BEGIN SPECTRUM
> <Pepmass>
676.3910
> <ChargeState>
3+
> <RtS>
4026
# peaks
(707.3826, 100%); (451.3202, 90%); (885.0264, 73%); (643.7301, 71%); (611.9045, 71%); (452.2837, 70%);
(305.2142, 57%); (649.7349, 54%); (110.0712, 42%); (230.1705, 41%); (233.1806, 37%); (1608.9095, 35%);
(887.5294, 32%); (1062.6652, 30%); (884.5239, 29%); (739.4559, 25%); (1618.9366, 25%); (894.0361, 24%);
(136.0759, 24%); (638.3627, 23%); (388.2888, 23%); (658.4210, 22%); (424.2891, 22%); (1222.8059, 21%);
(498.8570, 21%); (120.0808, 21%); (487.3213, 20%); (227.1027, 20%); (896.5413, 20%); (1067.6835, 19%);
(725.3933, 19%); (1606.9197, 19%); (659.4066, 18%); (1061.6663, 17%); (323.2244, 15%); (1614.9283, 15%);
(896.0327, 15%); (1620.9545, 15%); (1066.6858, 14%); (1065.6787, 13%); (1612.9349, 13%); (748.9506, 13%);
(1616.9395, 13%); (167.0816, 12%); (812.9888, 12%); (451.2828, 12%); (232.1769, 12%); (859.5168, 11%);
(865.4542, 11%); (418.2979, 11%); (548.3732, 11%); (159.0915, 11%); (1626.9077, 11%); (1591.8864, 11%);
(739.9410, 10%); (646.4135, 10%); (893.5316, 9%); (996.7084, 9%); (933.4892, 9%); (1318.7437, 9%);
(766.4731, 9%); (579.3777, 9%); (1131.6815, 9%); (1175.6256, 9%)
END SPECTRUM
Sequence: (tmtpro)-FWS(ph)PELK(tmtpro)K(tmtpro)
Assignment confidence: very strong, 99%
Theoretical neutral mass: 2026.1474 Da; Error: +1.8 ppm; Share of listed intensity explained: 40%; Backbone bonds with an ion: 5 of 7; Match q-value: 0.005; Observed mass: 2026.151 Da; Termini: one end was not made by the enzyme; Order not fixed by the main ion series: P4-E5, L6-K7
Identified fragments: 707.3826 = b_3-H3PO4 | 451.3202 = y_1 | 643.7301 = prec-H3PO4^3 | 611.9045 = y_5^2 | 452.2837 = b_1 | 305.2142 = tag ion | 739.4559 = y_7-H3PO4^2 | 638.3627 = b_2 | 424.2891 = a_1 | 1222.8059 = y_5 | 498.8570 = y_3^2 | 120.0808 = F immonium | 159.0915 = W immonium | 739.9410 = b_7-H3PO4^2 | 646.4135 = y_6-H3PO4^2 | 996.7084 = y_3

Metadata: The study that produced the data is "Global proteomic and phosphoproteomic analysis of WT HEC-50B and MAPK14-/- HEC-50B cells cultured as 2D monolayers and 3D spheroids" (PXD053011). The sample was prepared from Homo sapiens. The sample: strain: HEC-50B; material: cells; time: 12 days culture; extract: phosphopeptides (Fe-NTA enrichment); mixed conditions: wild type and MAPK14 knockout, 2D monolayer and 3D spheroid; fraction: 1. For digestion, trypsin was used. The spectra come from Orbitrap Exploris 480, and fragmentation was by HCD.